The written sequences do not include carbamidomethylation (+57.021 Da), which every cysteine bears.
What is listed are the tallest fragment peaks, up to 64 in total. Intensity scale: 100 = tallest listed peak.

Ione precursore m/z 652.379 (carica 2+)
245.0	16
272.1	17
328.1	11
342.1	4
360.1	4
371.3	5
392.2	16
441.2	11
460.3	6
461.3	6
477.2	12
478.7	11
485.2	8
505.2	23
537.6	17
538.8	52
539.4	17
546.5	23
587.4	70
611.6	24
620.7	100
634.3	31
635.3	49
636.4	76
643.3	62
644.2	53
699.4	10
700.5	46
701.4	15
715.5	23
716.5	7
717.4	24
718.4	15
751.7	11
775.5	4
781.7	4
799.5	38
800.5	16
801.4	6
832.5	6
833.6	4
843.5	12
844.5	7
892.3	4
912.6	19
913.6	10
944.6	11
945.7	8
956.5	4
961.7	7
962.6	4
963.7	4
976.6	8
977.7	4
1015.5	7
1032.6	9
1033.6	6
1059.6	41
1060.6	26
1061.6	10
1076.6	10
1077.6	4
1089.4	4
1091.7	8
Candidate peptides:
* VLM(+15.99)TQQPR(+6.02)PVL (99%)
Modifications: oxidation on M3 and a heavy SILAC label on R8
Formula: C51[13C]6H100N16O16S
Monoisotopic mass: 1302.7425 Da
Intensity explained: 26%
Assigned peaks: y3+ (328.1); b3-H2O+ (342.1); b3+ (360.1); b9++ or y9-H2O++ (537.6); y9++ (546.5); y5+ (587.4); p-H2O++ (643.3); b6-H2O+ (699.4); y6+ (715.5); y6+ isotope (716.5); b6+ (717.4); y7+ (843.5); y7+ isotope (844.5); y8+ (944.6); y8+ isotope (945.7); b8+ (976.6); b8+ isotope (977.7); y9+ (1091.7)

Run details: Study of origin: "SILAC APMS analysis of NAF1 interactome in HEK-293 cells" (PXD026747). The sample material stems from Homo sapiens. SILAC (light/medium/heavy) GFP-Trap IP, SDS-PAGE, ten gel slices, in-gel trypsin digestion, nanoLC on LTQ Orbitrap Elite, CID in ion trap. Recorded for this sample: strain: Flp-In T-REx 293; material: cells; time: 3 h induction. Proteins were subjected to digestion with trypsin. Spectra from LTQ Orbitrap Elite. Fragments were measured at unit resolution, so match them within 0.5 m/z.